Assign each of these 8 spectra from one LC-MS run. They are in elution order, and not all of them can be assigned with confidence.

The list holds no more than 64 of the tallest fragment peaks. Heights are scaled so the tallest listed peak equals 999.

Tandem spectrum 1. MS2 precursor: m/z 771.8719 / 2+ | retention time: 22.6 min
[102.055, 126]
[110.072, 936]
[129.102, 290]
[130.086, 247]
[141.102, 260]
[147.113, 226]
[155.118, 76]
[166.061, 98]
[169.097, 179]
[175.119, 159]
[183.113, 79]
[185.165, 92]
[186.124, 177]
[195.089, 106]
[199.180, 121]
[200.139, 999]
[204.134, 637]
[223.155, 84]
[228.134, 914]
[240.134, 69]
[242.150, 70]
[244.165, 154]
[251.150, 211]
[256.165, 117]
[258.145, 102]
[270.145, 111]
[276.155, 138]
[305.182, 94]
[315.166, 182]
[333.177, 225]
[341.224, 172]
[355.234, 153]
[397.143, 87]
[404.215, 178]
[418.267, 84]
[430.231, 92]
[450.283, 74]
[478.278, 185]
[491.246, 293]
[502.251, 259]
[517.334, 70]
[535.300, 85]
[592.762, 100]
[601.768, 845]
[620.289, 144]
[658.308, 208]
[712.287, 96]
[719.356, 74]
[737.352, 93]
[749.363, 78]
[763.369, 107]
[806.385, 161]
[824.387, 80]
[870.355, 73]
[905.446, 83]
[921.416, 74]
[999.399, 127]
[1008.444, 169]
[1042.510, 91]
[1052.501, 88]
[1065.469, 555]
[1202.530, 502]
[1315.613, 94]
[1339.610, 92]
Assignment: NIIHGSDSVESAE(+57.02)K
How sure: 0.60
Close rivals: NIIHGSDSVESAEK(+57.02) (0.15)
Same sequence; the site is what is uncertain.
Labelled peaks (first sequence): 102.055: immonium E, 110.072: immonium H, 129.102: y1-H2O, 130.086: y1-NH3, 147.113: y1, 195.089: int(HG), 200.139: a2, 223.155: int(IH-CO), 228.134: b2, 251.150: int(IH), 315.166: y2-H2O, 333.177: y2, 404.215: y3, 450.283: a4, 478.278: b4, 491.246: y4, 535.300: b5, 592.762: y11-H2O++, 601.768: y11++, 620.289: y5, 658.308: y12++, 719.356: y6, 737.352: b7, 806.385: y7, 824.387: b8, 905.446: b9-H2O, 921.416: y8, 1008.444: y9, 1052.501: b10, 1065.469: y10, 1202.530: y11, 1315.613: y12

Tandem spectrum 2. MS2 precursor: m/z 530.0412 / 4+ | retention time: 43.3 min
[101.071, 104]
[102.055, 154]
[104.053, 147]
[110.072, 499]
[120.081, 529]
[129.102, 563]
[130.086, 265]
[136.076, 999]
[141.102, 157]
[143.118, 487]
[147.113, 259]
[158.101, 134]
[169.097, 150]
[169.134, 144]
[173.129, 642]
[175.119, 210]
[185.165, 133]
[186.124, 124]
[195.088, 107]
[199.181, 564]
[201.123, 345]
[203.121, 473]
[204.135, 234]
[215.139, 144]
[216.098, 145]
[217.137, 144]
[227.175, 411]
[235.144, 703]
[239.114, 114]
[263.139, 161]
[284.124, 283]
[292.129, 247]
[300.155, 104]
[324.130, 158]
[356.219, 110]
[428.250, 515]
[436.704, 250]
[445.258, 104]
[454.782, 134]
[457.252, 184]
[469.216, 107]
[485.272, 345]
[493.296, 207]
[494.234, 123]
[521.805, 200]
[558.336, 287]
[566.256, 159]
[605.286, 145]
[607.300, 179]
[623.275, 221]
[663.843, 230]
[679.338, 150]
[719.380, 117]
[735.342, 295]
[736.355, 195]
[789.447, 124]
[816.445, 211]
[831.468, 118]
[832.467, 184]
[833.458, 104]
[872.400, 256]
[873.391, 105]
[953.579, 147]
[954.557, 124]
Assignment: (+57.02)-LEGHELPADLPPHLIPPSK
How sure: 0.25
Close rivals: LE(+57.02)GHELPADLPPHLIPPSK (0.05)
Same sequence; the site is what is uncertain.
Labelled peaks (first sequence): 102.055: immonium E, 110.072: immonium H, 129.102: y1-H2O, 130.086: y1-NH3, 143.118: a1, 147.113: y1, 300.155: b2, 428.250: y4, 493.296: y9++, 494.234: b4, 623.275: b5, 663.843: b12++, 736.355: b6

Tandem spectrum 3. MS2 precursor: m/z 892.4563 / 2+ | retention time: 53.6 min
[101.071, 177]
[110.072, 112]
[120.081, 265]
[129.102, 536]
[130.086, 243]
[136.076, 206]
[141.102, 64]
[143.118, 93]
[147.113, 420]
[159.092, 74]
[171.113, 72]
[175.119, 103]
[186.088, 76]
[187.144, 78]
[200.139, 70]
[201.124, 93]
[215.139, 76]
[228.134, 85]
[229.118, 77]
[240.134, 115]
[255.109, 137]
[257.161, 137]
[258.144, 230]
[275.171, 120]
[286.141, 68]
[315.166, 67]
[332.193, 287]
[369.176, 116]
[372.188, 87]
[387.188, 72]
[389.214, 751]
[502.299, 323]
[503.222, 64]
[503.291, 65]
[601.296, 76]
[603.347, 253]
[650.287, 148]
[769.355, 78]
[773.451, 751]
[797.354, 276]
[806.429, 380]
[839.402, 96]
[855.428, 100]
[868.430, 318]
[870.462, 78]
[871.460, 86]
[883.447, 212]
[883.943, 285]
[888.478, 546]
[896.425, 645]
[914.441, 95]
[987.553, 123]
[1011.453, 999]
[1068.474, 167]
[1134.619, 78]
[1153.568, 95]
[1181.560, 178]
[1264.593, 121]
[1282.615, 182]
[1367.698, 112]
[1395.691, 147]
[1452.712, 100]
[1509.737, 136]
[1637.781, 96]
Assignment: no confident match

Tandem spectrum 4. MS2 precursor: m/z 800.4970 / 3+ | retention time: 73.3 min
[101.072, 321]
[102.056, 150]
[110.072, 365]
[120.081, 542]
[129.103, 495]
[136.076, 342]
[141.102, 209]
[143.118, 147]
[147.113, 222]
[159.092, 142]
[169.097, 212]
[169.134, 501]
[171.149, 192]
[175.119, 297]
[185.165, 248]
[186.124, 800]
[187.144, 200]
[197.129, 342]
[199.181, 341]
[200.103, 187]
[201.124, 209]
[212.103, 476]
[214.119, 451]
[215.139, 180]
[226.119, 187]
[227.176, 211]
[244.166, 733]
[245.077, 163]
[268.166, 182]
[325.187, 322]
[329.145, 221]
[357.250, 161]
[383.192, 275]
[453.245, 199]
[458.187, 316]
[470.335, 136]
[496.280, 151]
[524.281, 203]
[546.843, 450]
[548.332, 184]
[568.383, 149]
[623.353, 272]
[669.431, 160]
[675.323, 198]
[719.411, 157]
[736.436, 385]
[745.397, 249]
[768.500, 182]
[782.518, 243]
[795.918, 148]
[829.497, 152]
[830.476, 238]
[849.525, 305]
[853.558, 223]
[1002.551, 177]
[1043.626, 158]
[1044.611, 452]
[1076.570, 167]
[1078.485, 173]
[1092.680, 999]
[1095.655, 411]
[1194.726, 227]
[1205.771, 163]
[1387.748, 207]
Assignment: LLGK(+57.02)VTIAQGGVLPNIQAVLLPK
How sure: 0.60
Close rivals: (+57.02)-LLGKVTIAQGGVLPNIQAVLLPK (0.05)
Same sequence; the site is what is uncertain.
Labelled peaks (first sequence): 101.072: immonium Q, 129.103: y1-H2O, 147.113: y1, 199.181: a2, 214.119: int(GGV), 227.176: b2, 244.166: y2, 325.187: int(LPN), 357.250: y3, 453.245: int(PNIQ), 470.335: y4, 524.281: int(PNIQA), 546.843: y10++, 548.332: b11++, 568.383: b5, 623.353: int(PNIQAV), 669.431: b6, 768.500: y7, 782.518: b7, 853.558: b8, 1092.680: y10, 1095.655: b11, 1194.726: b12, 1205.771: y11

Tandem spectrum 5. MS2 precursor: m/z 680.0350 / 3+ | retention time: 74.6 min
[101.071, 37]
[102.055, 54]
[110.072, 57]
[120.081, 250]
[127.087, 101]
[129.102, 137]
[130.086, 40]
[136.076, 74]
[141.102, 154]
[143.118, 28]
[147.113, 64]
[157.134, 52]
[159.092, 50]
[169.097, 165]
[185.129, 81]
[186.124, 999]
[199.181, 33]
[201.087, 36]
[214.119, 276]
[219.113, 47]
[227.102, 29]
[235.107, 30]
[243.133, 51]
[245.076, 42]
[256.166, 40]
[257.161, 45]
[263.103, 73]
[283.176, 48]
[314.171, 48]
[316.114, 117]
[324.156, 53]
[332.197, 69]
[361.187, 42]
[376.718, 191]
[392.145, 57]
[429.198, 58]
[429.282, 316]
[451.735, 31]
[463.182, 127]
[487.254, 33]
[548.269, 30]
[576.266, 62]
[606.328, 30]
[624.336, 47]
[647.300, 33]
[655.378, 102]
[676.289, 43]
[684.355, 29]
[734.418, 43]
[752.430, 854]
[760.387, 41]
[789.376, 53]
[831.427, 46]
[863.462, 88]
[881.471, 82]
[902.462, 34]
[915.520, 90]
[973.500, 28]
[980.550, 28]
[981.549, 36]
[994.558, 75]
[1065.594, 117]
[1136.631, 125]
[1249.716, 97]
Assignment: NVFDEAILAALEPPEPK(+57.02)K
How sure: 0.70
Close rivals: none found
Labelled peaks: 102.055: immonium E, 120.081: immonium F, 129.102: y1-H2O, 130.086: y1-NH3, 147.113: y1, 157.134: int(AI-CO), 185.129: int(AI), 186.124: a2, 201.087: int(EA), 214.119: b2, 227.102: int(EP), 235.107: int(FD-CO), 243.133: int(LE), 245.076: int(DE), 256.166: int(LAA), 263.103: int(FD), 283.176: int(PK(+57.02)), 314.171: int(EAI), 316.114: int(DEA), 324.156: int(EPP), 361.187: b3, 376.718: y6++, 392.145: int(FDE), 429.198: int(DEAI), 429.282: y3, 463.182: int(FDEA), 606.328: int(PPEPK(+57.02)), 655.378: y5, 676.289: b6, 734.418: y6-H2O, 752.430: y6, 789.376: b7, 863.462: y7-H2O, 881.471: y7, 902.462: b8, 973.500: b9, 994.558: y8, 1065.594: y9, 1136.631: y10, 1249.716: y11

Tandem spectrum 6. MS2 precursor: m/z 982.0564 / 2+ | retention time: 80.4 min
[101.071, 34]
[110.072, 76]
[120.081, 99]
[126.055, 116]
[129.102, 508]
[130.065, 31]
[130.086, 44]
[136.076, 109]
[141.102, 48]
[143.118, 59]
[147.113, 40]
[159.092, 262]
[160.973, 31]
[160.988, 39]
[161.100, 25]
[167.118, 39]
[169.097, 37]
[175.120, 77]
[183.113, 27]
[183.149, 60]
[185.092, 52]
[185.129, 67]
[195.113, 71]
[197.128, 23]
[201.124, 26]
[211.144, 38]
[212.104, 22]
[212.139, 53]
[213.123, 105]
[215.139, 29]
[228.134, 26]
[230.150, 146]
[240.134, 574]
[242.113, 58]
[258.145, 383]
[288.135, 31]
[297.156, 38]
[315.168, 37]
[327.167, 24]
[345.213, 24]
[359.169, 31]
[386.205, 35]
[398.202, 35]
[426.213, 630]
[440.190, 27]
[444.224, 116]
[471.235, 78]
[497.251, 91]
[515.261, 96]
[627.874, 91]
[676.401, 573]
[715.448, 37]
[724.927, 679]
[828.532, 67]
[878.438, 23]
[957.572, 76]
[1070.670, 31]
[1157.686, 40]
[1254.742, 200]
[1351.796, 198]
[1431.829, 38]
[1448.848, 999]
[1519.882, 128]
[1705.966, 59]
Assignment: (+57.02)-VTWAPPPSIELTNLLVR
How sure: 0.60
Close rivals: none found
Labelled peaks: 129.102: a1, 141.102: int(AP-CO), 159.092: immonium W, 167.118: int(PP-CO), 169.097: int(AP), 175.120: y1, 183.113: int(SI-H2O), 185.092: int(PS), 195.113: int(PP), 197.128: int(LT-H2O), 201.124: int(SI), 215.139: int(LT), 228.134: int(NL), 230.150: a2, 240.134: b2-H2O, 258.145: b2, 288.135: int(TW), 359.169: int(TWA), 426.213: b3-H2O, 444.224: b3, 497.251: b4-H2O, 515.261: b4, 627.874: y11++, 676.401: y12++, 715.448: y6, 724.927: y13++, 828.532: y7, 957.572: y8, 1157.686: y10, 1254.742: y11, 1351.796: y12, 1431.829: y13-NH3, 1448.848: y13, 1519.882: y14, 1705.966: y15

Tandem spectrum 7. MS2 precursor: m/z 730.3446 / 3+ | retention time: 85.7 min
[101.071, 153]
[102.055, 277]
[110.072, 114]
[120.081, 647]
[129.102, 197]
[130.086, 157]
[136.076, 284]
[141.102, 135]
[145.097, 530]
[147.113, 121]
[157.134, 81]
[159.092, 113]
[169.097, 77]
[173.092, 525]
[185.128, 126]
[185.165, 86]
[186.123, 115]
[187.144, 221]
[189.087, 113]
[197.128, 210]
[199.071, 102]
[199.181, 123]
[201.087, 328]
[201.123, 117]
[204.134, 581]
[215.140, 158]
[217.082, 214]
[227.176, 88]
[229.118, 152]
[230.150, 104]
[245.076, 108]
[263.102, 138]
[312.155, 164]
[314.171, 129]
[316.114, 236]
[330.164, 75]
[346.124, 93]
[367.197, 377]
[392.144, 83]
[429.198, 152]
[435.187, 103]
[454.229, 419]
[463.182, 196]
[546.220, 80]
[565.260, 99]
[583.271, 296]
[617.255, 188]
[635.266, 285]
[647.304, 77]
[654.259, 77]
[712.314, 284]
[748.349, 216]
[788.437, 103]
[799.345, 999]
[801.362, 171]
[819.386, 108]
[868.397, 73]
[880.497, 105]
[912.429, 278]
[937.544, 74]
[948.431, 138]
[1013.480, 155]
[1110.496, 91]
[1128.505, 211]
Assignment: unknown

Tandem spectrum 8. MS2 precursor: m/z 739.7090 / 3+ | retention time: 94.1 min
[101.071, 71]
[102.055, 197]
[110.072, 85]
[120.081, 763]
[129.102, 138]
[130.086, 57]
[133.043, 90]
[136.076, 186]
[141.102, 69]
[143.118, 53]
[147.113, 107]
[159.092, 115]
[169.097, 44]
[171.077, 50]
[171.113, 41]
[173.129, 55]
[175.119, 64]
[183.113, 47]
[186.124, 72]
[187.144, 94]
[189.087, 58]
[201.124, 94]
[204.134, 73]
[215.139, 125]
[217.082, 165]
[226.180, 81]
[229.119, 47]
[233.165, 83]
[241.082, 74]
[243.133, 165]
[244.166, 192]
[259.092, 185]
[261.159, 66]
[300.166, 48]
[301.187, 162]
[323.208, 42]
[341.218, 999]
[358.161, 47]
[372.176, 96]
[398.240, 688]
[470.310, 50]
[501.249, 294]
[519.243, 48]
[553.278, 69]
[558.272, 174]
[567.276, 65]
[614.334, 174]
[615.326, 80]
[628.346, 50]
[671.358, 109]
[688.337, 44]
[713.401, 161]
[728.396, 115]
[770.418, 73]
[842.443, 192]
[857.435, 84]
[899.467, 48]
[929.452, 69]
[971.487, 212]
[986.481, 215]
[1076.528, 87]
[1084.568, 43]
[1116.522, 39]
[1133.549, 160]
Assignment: TDVNK(+57.02)IEEFLEEVLC(+57.02)PPK
How sure: 0.65
Close rivals: none found
Labelled peaks: 102.055: immonium E, 120.081: immonium F, 129.102: y1-H2O, 130.086: y1-NH3, 133.043: immonium C(cam), 147.113: y1, 171.113: y3++, 189.087: a2, 201.124: int(EV-CO), 215.139: int(IE-CO), 217.082: b2, 229.119: int(EV), 233.165: int(FL-CO), 241.082: int(EE-H2O), 243.133: int(IE), 244.166: y2, 259.092: int(EE), 261.159: int(FL), 300.166: int(NK(+57.02)), 323.208: y3-H2O, 341.218: y3, 358.161: int(EEV), 372.176: int(IEE), 501.249: y4, 519.243: int(IEEF), 558.272: b9-H2O++, 567.276: b9++, 614.334: y5, 688.337: b11++, 713.401: y6, 728.396: b6, 842.443: y7, 857.435: b7, 971.487: y8, 986.481: b8, 1084.568: y9, 1116.522: b9-NH3, 1133.549: b9

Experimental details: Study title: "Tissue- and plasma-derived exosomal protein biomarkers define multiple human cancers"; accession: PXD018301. Species in the dataset: Homo sapiens and Mus musculus. The study profiles the proteome of exosomes and exomeres from cancer cell lines, tissue explants, plasma and other bodily fluids to find pan-exosome markers and cancer-specific exosomal protein biomarkers. Sample details: strain: 4T1 (breast cancer cell line); material: exosomes from cell culture supernatant; extract: sequential ultracentrifugation, tryptic digest. Proteins were digested with trypsin. Fragmentation: HCD.